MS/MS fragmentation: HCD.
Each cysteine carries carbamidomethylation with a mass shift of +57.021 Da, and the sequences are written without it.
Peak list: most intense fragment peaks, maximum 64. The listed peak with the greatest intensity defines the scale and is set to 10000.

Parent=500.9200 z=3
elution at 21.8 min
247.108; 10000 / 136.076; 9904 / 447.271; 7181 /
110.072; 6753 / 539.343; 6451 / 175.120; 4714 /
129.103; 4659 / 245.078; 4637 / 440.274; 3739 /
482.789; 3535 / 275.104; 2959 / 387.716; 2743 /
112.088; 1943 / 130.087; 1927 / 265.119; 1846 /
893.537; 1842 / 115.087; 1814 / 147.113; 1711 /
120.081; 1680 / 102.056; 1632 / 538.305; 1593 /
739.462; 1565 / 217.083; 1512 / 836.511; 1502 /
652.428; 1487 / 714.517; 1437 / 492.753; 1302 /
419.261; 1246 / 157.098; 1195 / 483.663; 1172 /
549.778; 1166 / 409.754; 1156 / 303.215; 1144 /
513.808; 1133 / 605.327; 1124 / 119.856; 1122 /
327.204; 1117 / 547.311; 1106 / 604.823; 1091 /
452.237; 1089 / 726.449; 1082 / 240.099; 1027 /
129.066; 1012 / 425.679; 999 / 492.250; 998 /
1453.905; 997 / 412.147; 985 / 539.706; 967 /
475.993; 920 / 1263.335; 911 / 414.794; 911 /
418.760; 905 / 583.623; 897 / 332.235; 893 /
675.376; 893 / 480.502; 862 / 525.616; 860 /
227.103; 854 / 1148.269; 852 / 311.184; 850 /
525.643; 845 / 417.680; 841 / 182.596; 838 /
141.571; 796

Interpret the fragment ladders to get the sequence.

The precursor, m/z 500.9200 with charge state 3+, has neutral mass 1499.738 Da.

y series, C-terminal residue first, counted from water plus a proton (19.018):
y1 147.113: +128.095 = K
y2 303.215: +156.102 = R
y3 440.274: +137.059 = H
y4 539.343: +99.069 = V
y5 652.428: +113.085 = L/I
y6 739.462: +87.034 = S
y7 836.511: +97.049 = P
y8 893.537: +57.026 = G
Spacing between the final y ion and MH+: 607.21 = a gap, not read here

So far the sequence reads (607.21 Da)GPSLVHRK, with masses in place of the unread parts. Each L may be isoleucine.

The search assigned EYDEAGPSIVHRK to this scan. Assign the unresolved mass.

Gap 607.21 -> EYDEA (607.213)
The peptide's calculated mass is 1499.737 Da.

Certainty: 90%
Fragment annotation: 102.056 = a1, 110.072 = imm H, 112.088 = imm R-NH3, 129.066 = int. AG, 129.103 = y1-H2O, 130.087 = y1-NH3, 136.076 = imm Y, 147.113 = y1, 217.083 = int. DE-CO, 245.078 = int. DE, 265.119 = a2, 275.104 = b2-H2O, 303.215 = y2, 409.754 = y7-H2O²⁺, 418.760 = y7²⁺, 440.274 = y3, 447.271 = y8²⁺, 482.789 = y9²⁺, 538.305 = y10-H2O²⁺, 539.343 = y4, 547.311 = y10²⁺, 604.823 = y11²⁺, 605.327 = y11²⁺ 13C, 652.428 = y5, 739.462 = y6, 836.511 = y7, 893.537 = y8